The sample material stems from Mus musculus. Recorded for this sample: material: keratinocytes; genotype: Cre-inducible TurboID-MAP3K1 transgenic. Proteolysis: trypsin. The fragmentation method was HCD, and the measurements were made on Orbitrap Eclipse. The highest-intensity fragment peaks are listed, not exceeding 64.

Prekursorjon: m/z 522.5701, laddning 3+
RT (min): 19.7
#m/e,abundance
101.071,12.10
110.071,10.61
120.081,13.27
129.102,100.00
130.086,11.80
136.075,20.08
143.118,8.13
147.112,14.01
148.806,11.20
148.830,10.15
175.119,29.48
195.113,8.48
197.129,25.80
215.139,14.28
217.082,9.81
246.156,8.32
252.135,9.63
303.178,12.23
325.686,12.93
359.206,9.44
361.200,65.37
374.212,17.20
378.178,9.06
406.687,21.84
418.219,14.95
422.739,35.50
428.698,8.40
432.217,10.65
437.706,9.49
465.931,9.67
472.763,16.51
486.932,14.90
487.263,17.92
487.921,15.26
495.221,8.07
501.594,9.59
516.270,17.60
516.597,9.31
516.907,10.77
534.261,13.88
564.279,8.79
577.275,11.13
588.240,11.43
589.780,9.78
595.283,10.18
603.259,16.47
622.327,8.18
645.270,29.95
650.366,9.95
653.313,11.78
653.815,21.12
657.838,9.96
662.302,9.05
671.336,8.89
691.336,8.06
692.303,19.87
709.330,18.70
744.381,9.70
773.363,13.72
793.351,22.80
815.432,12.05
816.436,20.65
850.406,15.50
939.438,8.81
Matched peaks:
- 175.119: y1+
- 361.200: y2+
- 378.178: b6-H2O++
- 428.698: b7-H2O++
- 437.706: b7++
- 495.221: b8++
- 577.275: y4+
- 588.240: b5+
- 603.259: b10++
- 692.303: y5+
- 773.363: b6+
- 793.351: y6+
Best candidate: NRDSDK(cam)TDTDWR
Estimated probability: 20%
Next best: (cam)-NRDSDKTDTDWR 15%; NRDSD(cam)KTDTDWR 15%; NRD(cam)SDKTDTDWR 15%; something unlisted 35%